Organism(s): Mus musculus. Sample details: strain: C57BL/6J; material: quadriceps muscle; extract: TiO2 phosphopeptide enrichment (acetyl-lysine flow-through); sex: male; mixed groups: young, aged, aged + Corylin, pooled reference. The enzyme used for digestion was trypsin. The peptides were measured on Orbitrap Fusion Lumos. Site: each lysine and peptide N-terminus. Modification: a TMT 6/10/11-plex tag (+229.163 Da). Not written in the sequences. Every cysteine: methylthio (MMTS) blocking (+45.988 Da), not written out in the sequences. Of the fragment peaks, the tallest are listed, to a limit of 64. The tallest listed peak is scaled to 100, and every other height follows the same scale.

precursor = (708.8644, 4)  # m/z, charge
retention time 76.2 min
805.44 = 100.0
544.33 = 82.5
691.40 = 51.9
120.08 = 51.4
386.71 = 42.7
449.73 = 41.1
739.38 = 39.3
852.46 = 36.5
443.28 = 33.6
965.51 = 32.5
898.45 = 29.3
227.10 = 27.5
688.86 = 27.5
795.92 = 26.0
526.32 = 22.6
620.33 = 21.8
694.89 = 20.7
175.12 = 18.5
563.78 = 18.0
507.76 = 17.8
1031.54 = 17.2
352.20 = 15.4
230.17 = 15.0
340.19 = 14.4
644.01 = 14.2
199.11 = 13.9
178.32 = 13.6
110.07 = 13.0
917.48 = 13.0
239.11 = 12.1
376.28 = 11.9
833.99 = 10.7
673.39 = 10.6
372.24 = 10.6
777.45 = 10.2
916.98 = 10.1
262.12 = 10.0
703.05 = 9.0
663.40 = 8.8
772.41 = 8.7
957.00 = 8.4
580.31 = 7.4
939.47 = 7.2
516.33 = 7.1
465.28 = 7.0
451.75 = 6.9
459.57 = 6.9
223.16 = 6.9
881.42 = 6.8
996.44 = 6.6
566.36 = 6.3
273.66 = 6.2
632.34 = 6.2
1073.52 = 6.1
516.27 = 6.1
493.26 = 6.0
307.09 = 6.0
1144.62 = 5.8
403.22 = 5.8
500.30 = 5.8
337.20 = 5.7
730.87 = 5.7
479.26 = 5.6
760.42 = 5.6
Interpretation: AAATFNPELITHILDGS[+79.9663]PENTRR
P(correct): 0.99
Share of listed intensity explained: 81%; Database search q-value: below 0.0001
Assigned peaks: imm. H = 110.07 | imm. F = 120.08 | y1 = 175.12 | internal PE-CO = 199.11 | internal PE = 227.10 | cleaved tag = 230.17 | internal TH = 239.11 | internal FN = 262.12 | y4²⁺ = 273.66 | internal PEL = 340.19 | internal ITH = 352.20 | b2 = 372.24 | y6²⁺ = 386.71 | b3 = 443.28 | y8-H3PO4²⁺ = 449.73 | internal LITH = 465.28 | internal HILD = 479.26 | a4 = 516.33 | b4-H2O = 526.32 | b4 = 544.33 | y10-H3PO4²⁺ = 563.78 | y11-H3PO4²⁺ = 620.33 | a5 = 663.40 | b5-H2O = 673.39 | y12-H3PO4²⁺ = 688.86 | b5 = 691.40 | y13-H3PO4²⁺ = 739.38 | y6 = 772.41 | a6 = 777.45 | y14-H3PO4²⁺ = 795.92 | b6 = 805.44 | y15-H3PO4²⁺ = 852.46 | y8-H3PO4 = 898.45 | y16-H3PO4²⁺ = 916.98 | y16-H3PO4²⁺ 13C = 917.48 | y17-H3PO4²⁺ = 965.51 | b8 = 1031.54 | b9 = 1144.62